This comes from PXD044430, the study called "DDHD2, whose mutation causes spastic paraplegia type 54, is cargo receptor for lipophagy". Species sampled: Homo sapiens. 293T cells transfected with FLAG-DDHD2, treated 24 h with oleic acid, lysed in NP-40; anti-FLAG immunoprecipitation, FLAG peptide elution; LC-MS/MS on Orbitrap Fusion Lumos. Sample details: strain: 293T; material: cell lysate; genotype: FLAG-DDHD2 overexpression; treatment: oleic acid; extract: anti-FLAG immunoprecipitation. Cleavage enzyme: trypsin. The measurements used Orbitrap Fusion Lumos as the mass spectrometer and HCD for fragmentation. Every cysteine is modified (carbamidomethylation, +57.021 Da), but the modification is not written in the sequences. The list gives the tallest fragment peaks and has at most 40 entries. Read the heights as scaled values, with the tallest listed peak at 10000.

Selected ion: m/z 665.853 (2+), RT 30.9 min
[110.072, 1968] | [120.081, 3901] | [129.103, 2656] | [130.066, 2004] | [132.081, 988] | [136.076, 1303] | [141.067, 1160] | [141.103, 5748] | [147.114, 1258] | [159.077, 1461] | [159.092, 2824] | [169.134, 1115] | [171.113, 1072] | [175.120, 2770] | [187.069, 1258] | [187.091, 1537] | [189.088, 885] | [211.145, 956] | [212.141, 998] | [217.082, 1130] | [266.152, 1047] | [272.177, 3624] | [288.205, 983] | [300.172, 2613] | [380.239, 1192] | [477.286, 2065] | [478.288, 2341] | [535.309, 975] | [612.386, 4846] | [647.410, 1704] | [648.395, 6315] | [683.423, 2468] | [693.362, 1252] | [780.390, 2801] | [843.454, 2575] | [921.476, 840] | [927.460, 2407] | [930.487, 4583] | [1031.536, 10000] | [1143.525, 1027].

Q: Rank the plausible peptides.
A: LWTSCAPLNIR
Confidence: firm, 99%

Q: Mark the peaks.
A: 159.092: W immonium; 175.120: y1; 189.088: internal TS; 211.145: internal PL; 272.177: a2; 288.205: y2; 300.172: b2; 612.386: y5; 683.423: y6; 843.454: y7; 930.487: y8; 1031.536: y9